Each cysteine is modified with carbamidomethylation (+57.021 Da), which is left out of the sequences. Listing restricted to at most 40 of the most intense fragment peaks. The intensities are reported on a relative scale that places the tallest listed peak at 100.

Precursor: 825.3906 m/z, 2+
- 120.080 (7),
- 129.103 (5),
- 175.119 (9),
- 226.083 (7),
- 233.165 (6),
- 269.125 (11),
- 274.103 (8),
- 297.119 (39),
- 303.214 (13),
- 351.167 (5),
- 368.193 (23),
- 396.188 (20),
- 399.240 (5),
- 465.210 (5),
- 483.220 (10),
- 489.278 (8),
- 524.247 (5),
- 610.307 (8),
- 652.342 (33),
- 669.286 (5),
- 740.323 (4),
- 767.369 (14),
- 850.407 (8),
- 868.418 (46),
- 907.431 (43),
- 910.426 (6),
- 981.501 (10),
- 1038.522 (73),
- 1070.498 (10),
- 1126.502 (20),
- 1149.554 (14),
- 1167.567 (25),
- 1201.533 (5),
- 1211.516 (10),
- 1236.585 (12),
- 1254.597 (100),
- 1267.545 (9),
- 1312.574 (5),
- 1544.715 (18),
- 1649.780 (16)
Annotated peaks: 1254.60 [y11]; 1038.52 [y9]; 868.42 [y7]; 297.12 [b3]; 652.34 [y5]; 1167.57 [y10]; 368.19 [a4]; 396.19 [b4]; 1649.78 [precursor]; 1149.55 [y10-18]; 767.37 [y6]; 303.21 [y2]; 1236.59 [y11-18]; 269.13 [a3]; 981.50 [y8]; 483.22 [b5]; 489.28 [y4]; 274.10 [int. SEG]; 850.41 [y7-18]; 226.08 [b2]; 129.10 [y1-18]; 669.29 [b7]; 465.21 [b5-18]
Suggested sequence: (pyro)-QNAVSEGLTDYADRK
Confidence: almost certain
Modified residues: cyclisation to pyroglutamate on the N-terminus
Backbone bonds with an ion: 11 of 14
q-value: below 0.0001
Precursor neutral mass: 1648.767 Da

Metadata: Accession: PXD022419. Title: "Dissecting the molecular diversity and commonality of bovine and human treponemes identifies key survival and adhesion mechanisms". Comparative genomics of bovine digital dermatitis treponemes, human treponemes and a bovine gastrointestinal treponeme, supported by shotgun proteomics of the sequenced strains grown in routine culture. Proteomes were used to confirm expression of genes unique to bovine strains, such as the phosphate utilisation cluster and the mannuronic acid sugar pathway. The sample: organism: Treponema phagedenis; material: cell pellet. Peptides were produced with trypsin as the protease. What were the spectra measured on? Q Exactive.